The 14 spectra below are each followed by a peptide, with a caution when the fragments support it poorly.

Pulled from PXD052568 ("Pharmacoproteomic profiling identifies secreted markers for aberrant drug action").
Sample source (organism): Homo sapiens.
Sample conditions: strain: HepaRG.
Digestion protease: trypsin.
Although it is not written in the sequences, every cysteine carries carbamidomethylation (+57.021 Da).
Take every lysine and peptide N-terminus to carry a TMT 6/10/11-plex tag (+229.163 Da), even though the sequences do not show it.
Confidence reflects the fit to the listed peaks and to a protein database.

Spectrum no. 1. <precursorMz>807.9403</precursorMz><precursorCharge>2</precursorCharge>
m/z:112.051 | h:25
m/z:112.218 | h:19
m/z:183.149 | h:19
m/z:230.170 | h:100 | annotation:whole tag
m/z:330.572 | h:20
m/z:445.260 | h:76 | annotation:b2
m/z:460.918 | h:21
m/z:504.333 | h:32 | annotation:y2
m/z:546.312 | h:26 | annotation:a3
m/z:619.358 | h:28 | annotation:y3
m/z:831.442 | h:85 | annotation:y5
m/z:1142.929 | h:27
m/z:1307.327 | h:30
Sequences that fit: {"SQEPIPDDQK": 0.90}
Modified residues: only the fixed ones; Calculated monoisotopic mass: 1613.8666 Da; Source protein: Protein LYRIC (MTDH, Q86UE4); Protein's organism: Homo sapiens; Order taken from the database: S1-Q2, E3-I5, P6-D7, Q9-K10

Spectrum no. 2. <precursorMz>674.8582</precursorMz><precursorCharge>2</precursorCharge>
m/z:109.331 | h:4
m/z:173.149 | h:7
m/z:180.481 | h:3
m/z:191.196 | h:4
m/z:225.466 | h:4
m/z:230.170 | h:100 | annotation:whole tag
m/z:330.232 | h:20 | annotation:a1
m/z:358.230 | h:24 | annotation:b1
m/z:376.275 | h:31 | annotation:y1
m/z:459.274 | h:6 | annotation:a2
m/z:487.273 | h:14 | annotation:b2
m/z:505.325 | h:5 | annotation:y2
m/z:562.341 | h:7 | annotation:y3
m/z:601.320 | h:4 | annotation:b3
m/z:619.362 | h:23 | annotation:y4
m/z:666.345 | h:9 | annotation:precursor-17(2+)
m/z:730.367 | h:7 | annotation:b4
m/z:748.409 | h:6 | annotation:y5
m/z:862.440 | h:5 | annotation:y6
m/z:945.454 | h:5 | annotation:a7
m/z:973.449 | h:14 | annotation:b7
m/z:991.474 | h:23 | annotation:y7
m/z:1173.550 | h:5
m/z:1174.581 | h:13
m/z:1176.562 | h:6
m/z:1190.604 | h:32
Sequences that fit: {"QENEGGEK": 0.99}
Modified residues: only the fixed ones; Calculated monoisotopic mass: 1347.7036 Da; Source protein: Cytospin-B (SPECC1, Q5M775); Protein's organism: Homo sapiens; Order taken from the database: none

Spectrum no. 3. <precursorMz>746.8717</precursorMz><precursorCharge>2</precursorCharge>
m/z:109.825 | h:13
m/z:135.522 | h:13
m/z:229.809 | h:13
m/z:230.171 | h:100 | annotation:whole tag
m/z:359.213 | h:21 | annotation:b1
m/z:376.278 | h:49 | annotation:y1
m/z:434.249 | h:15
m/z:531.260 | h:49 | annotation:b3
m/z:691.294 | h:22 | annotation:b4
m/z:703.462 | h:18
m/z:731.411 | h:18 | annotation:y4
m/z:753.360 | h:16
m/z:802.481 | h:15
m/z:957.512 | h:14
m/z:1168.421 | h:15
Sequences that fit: {"EGDCAPEEK": 0.99}
Modified residues: only the fixed ones; Calculated monoisotopic mass: 1491.7281 Da; Order taken from the database: G2-D3, P6-E8

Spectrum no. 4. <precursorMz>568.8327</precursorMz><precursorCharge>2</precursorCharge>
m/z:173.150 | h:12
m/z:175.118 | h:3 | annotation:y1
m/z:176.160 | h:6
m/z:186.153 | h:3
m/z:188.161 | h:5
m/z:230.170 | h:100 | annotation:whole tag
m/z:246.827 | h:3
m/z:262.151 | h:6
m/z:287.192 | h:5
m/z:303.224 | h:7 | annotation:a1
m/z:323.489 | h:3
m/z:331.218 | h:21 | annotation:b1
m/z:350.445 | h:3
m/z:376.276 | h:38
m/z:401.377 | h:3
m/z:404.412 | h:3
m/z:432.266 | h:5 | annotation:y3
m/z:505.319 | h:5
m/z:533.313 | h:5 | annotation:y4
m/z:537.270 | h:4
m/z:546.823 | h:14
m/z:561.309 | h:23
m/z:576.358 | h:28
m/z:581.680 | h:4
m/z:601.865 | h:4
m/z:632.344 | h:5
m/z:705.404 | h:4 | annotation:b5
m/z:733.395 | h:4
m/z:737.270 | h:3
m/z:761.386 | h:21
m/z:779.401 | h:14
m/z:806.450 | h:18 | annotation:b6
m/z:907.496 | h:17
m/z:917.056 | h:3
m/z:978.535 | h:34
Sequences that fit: {"TATTTTRR": 0.90}
Modified residues: only the fixed ones; Calculated monoisotopic mass: 1135.6512 Da; Source protein: T-cell immunoglobulin and mucin domain-containing protein 4 (TIMD4, Q96H15); Protein's organism: Homo sapiens; Order taken from the database: A2-T4

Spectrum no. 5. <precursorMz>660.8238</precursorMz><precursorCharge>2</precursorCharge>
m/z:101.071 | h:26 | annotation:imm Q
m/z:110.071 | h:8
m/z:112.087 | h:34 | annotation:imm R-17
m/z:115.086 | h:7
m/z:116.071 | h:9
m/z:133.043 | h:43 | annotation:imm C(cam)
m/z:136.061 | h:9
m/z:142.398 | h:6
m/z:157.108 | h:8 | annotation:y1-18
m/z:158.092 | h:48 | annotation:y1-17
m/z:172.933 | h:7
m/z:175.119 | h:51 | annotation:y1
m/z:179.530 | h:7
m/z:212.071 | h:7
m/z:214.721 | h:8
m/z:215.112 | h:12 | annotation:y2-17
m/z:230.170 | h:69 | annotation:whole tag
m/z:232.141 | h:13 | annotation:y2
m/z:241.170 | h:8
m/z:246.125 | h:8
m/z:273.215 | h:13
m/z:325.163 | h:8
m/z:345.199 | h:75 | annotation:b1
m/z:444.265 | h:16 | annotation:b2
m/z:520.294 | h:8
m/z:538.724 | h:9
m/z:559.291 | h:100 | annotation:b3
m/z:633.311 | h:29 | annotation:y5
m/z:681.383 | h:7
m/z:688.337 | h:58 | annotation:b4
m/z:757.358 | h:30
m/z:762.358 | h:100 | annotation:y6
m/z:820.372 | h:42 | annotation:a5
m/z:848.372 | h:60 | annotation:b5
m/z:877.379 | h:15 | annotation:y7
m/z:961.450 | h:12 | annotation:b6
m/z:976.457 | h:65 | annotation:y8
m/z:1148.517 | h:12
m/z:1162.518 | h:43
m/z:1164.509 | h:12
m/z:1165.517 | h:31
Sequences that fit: {"DVDECLQGR": 0.99}
Modified residues: only the fixed ones; Calculated monoisotopic mass: 1319.6343 Da; Source protein: Growth arrest-specific protein 6 (GAS6, Q14393); Protein's organism: Homo sapiens; Order taken from the database: none

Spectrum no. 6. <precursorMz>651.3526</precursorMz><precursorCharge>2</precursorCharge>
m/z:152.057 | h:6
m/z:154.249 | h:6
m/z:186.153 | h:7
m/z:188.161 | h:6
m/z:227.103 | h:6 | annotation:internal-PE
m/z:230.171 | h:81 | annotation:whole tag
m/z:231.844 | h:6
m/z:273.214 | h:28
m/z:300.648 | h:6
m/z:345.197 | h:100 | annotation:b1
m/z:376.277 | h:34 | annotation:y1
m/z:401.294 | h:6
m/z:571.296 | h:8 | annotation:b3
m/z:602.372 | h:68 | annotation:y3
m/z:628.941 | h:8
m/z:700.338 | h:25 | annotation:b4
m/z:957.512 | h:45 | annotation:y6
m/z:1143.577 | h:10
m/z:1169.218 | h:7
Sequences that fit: {"DPEEPEK": 0.95}
Modified residues: only the fixed ones; Calculated monoisotopic mass: 1300.6916 Da; Source protein: Peptidylprolyl isomerase domain and WD repeat-containing protein 1 (PPWD1, Q96BP3); Protein's organism: Homo sapiens; Order taken from the database: P2-E3, P5-E6

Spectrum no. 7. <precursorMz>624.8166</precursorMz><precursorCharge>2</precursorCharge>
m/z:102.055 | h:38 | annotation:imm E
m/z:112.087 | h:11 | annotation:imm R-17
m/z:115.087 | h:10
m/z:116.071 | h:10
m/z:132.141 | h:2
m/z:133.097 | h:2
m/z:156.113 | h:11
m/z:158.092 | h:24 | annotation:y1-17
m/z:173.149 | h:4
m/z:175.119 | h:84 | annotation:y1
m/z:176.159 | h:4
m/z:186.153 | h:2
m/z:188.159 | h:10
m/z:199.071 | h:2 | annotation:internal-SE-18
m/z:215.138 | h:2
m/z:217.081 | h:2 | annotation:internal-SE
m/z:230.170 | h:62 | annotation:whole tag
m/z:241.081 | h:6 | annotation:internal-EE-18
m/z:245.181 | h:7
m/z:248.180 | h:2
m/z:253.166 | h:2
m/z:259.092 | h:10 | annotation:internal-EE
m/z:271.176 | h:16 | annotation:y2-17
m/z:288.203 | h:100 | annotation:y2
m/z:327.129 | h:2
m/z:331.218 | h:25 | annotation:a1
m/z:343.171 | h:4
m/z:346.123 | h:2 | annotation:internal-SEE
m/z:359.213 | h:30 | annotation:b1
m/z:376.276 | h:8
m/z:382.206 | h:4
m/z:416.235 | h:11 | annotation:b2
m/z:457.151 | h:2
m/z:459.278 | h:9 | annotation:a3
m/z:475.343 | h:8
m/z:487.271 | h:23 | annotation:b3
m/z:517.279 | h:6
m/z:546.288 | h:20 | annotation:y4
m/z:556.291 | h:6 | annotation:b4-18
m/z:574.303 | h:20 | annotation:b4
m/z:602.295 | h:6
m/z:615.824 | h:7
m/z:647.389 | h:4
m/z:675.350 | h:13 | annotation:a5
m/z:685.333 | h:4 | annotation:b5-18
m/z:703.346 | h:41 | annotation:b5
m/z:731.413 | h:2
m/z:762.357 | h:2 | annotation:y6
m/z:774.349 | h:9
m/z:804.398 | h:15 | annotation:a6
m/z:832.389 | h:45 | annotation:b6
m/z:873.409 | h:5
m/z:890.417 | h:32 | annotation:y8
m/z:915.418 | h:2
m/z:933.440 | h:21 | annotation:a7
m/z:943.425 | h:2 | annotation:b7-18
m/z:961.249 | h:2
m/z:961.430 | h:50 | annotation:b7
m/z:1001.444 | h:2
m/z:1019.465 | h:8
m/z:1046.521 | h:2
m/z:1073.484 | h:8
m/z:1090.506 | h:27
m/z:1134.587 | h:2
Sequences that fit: {"EGASEEEIR": 0.99}
Modified residues: only the fixed ones; Calculated monoisotopic mass: 1247.6196 Da; Source protein: Liver carboxylesterase 1 (CES1, P23141); Protein's organism: Homo sapiens; Order taken from the database: none

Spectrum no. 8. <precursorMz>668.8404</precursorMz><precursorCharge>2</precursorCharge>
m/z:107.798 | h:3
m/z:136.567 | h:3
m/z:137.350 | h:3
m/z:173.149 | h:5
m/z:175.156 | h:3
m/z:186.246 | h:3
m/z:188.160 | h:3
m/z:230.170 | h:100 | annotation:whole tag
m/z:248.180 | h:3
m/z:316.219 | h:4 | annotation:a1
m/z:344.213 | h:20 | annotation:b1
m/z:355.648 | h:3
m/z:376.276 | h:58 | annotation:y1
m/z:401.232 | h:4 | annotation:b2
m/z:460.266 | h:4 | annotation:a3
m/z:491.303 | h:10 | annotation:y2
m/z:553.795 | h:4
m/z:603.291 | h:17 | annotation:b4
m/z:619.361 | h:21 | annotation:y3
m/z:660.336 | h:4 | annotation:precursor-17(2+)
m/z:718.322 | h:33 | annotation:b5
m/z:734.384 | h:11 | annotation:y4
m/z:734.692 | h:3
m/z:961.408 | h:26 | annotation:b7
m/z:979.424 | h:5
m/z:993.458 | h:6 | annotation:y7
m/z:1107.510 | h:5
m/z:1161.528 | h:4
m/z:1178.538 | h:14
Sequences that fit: {"NGSDDQDK": 0.99}
Modified residues: only the fixed ones; Calculated monoisotopic mass: 1335.6672 Da; Source protein: Kinectin (KTN1, Q86UP2); Protein's organism: Homo sapiens; Order taken from the database: S3-D4

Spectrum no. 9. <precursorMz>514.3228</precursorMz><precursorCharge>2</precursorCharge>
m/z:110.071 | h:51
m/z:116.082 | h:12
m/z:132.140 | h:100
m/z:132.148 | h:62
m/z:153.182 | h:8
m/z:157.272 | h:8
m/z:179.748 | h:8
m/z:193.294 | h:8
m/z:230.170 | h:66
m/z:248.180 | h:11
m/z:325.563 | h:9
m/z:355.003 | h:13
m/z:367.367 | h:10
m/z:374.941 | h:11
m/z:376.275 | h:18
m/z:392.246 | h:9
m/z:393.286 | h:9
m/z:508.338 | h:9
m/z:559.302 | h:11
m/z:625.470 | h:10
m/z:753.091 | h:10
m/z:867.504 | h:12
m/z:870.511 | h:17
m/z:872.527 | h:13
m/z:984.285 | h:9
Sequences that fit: not identified

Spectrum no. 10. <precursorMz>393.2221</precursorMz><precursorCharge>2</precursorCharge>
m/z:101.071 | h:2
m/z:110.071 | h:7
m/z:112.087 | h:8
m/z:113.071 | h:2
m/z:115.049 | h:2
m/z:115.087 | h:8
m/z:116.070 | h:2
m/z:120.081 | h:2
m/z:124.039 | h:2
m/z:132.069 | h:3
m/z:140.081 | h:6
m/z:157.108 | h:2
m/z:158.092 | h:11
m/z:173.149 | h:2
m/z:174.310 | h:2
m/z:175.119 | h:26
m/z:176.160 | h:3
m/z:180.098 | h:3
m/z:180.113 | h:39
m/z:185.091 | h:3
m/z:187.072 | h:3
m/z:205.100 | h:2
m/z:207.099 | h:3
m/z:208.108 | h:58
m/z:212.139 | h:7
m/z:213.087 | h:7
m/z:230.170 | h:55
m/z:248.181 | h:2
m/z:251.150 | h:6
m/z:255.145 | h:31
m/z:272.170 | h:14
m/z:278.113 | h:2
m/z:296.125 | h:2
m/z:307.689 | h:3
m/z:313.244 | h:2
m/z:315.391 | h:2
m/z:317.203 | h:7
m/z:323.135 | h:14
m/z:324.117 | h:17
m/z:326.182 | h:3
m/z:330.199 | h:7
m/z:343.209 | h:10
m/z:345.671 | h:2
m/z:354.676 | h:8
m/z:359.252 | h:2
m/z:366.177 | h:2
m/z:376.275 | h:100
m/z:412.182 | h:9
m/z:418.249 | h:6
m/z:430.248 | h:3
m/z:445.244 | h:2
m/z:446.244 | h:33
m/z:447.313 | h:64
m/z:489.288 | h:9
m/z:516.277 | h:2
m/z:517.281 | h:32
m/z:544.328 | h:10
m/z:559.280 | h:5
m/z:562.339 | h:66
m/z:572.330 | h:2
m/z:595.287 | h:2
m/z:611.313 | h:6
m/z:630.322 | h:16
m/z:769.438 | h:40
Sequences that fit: unknown

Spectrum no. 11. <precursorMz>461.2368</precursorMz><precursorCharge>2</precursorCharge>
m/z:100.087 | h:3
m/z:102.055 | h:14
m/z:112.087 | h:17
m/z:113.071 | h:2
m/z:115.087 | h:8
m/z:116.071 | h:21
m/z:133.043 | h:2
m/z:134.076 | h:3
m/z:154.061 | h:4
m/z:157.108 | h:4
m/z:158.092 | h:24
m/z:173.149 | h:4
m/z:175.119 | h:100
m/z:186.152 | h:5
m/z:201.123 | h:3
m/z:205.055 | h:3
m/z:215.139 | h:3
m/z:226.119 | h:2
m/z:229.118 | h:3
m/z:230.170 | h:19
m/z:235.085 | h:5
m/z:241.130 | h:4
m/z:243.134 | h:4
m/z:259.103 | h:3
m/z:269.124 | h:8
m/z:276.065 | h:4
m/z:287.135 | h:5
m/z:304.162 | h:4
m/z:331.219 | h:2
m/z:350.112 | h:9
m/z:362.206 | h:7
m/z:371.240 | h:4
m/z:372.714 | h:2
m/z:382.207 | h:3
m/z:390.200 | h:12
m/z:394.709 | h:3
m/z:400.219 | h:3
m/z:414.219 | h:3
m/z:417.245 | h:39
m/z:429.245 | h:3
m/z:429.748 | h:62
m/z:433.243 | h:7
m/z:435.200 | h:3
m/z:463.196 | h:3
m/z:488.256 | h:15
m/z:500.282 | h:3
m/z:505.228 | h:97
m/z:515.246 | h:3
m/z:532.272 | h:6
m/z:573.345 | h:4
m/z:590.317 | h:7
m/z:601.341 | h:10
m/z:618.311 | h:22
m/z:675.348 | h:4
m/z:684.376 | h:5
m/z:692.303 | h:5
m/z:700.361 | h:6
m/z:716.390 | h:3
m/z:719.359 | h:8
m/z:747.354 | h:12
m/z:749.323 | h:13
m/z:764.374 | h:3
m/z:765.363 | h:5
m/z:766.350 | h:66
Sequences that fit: no confident match

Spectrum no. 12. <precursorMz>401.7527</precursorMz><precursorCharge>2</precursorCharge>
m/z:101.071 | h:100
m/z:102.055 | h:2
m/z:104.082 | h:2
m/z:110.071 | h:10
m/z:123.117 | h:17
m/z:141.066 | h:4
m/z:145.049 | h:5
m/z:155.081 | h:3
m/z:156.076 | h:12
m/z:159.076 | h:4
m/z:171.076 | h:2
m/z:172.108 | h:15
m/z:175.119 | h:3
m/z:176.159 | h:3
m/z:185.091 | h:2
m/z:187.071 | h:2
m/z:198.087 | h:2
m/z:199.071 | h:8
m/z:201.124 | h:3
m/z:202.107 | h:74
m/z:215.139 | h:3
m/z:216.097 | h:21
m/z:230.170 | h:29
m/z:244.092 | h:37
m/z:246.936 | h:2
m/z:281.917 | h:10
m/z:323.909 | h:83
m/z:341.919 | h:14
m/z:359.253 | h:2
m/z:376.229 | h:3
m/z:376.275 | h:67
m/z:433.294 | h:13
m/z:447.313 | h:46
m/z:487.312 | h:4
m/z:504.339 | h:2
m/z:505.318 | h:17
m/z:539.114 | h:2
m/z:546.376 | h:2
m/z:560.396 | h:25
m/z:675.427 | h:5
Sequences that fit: unknown

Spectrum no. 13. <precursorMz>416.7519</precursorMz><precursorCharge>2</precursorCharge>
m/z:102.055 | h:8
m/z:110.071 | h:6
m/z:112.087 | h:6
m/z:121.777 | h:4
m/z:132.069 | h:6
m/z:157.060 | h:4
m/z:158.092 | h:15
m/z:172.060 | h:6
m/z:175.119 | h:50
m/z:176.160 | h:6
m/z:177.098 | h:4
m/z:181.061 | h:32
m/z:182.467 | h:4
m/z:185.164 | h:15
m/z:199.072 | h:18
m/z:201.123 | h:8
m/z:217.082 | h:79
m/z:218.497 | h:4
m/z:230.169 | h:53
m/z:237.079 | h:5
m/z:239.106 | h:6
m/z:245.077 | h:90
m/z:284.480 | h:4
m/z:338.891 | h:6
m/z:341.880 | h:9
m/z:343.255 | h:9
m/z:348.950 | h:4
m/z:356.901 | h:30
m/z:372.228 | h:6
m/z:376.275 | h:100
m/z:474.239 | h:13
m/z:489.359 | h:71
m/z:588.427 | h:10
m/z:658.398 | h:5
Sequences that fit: unassigned

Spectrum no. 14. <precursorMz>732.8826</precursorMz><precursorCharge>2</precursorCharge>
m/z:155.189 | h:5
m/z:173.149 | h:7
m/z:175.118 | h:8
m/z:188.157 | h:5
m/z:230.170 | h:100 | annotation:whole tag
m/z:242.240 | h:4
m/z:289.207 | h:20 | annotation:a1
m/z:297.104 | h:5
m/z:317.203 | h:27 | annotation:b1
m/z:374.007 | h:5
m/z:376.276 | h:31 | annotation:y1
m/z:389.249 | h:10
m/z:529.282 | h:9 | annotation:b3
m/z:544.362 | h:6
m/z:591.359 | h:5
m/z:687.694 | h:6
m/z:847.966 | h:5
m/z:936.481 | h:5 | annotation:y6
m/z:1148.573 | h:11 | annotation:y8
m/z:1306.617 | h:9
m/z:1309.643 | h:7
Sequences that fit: {"SPDEESSQK": 0.80, "anything else": 0.20}